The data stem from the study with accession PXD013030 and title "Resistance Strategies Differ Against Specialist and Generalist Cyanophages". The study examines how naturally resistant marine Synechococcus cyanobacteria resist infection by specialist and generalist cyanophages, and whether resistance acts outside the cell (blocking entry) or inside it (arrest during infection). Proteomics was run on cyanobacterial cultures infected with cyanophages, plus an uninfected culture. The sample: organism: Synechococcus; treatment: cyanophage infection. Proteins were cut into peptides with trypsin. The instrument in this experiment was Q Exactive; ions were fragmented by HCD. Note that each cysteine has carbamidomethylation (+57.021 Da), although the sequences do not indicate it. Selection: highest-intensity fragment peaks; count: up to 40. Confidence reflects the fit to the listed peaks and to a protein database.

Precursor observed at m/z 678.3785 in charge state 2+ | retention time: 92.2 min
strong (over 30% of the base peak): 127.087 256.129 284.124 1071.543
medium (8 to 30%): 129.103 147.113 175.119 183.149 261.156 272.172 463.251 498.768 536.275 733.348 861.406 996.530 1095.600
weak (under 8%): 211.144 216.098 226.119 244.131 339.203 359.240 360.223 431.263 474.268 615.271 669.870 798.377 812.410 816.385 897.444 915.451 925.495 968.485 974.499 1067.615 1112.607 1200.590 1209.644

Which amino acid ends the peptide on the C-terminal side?
K = lysine.

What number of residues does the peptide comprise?
The peptide is 12 residues long.

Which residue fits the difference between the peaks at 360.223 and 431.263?
The difference is 71.040, which corresponds to alanine (A), residue mass 71.037.

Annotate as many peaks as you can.
* 129.103 = y1-H2O
* 147.113 = y1
* 244.131 = y2-NH3
* 261.156 = y2
* 360.223 = y3
* 431.263 = y4
* 463.251 = b8(2+)
* 498.768 = b9(2+)
* 669.870 = precursor-NH3(2+)
* 812.410 = b7
* 925.495 = b8
* 996.530 = b9
* 1095.600 = b10
* 1112.607 = y10
* 1209.644 = b11

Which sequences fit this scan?
1. SRPCPTLLAVNK (confidence 99%)

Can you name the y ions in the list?
y1, y2, y3, y4 and y10.

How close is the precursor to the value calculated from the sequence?
Compared with the calculated m/z (678.3768), the error amounts to +2.5 ppm.

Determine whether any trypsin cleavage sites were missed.
No, none.

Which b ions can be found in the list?
b7, b8, b9, b10 and b11.